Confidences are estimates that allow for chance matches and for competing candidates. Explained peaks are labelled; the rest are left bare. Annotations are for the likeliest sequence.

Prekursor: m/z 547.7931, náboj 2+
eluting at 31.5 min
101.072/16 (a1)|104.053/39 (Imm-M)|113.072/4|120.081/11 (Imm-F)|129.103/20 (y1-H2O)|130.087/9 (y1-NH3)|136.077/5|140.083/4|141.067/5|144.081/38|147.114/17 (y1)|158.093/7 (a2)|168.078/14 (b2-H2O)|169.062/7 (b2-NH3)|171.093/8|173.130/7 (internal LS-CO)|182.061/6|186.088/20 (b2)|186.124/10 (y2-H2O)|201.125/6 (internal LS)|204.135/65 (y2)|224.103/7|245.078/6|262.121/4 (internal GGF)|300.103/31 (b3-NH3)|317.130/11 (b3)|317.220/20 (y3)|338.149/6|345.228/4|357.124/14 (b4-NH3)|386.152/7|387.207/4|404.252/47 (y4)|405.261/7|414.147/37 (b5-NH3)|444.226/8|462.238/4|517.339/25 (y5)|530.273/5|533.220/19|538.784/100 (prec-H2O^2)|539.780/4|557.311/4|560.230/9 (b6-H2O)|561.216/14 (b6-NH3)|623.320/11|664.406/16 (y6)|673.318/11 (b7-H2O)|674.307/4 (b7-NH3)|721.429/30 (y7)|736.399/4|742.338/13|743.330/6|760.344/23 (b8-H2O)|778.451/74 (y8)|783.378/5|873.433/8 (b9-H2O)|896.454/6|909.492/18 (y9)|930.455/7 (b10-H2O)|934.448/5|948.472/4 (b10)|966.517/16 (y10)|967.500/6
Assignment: QGMGGFLSIGK
Est. probability: 0.99
Molecular formula: C48H79N13O14S | Theoretical neutral mass: 1093.5590 Da | Intensity explained: 79% | Bond coverage: 10 of 10 | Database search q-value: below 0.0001 | From protein: ATP-dependent zinc metalloprotease FtsH (ftsH, A0A4P6HJ08) | Neutral mass: 1093.572 Da

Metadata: The sample: material: cells; genotype: wild type; treatment: electron donor: methanol; dose: 20 mM; medium: sulfate basal medium with cobalt and vitamin B12; time: mid-exponential phase. Proteins were digested with trypsin. The peptide ions were fragmented by HCD; the mass spectrometer was Orbitrap Exploris 480.